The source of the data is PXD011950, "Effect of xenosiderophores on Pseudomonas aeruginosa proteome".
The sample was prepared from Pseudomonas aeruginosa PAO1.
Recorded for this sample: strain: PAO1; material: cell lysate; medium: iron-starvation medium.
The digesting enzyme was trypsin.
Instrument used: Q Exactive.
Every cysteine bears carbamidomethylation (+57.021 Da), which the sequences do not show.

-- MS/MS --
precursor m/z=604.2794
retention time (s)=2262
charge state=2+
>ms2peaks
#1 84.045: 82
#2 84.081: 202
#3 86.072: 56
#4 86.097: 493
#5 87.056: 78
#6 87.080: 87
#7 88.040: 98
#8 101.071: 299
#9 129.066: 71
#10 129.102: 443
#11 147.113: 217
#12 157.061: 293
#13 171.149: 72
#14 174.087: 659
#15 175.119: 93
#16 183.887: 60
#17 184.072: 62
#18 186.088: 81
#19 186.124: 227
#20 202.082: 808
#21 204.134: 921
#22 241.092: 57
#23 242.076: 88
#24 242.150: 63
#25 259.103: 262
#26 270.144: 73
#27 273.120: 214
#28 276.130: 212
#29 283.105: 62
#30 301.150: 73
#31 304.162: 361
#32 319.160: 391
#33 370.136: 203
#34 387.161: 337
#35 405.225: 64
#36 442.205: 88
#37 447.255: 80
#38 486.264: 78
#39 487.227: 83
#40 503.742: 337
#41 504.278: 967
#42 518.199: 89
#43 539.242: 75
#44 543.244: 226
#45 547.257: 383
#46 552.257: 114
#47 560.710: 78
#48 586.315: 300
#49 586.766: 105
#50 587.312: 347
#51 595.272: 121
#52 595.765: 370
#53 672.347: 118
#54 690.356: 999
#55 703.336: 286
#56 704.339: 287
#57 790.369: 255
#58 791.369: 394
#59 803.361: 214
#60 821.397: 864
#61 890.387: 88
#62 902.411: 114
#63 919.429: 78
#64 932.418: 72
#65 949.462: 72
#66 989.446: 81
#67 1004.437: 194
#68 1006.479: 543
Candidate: NSGQMWGKDGK [99%]
Modified residues: none | Elemental formula: C50H78N16O17S | Backbone bonds with an ion: 10 of 10
Assignments: 84.045 -> imm(Q-NH3), 84.081 -> imm(K-NH3), 87.056 -> a1, 88.040 -> imm(D), 101.071 -> imm(Q), 129.102 -> y1-H2O, 147.113 -> y1, 174.087 -> a2, 184.072 -> b2-H2O, 186.088 -> int. GQ, 186.124 -> y2-H2O, 202.082 -> b2, 204.134 -> y2, 241.092 -> b3-H2O, 242.076 -> b3-NH3, 259.103 -> b3, 273.120 -> int. SGQ, 301.150 -> y3-H2O, 319.160 -> y3, 370.136 -> b4-NH3, 387.161 -> b4, 447.255 -> y4, 486.264 -> y5-H2O, 487.227 -> int. WGKD, 503.742 -> y9(2+), 504.278 -> y5, 518.199 -> b5, 547.257 -> y10(2+), 595.272 -> precursor-H2O(2+), 595.765 -> precursor-NH3(2+), 672.347 -> y6-H2O, 690.356 -> y6, 821.397 -> y7, 949.462 -> y8, 989.446 -> y9-NH3, 1006.479 -> y9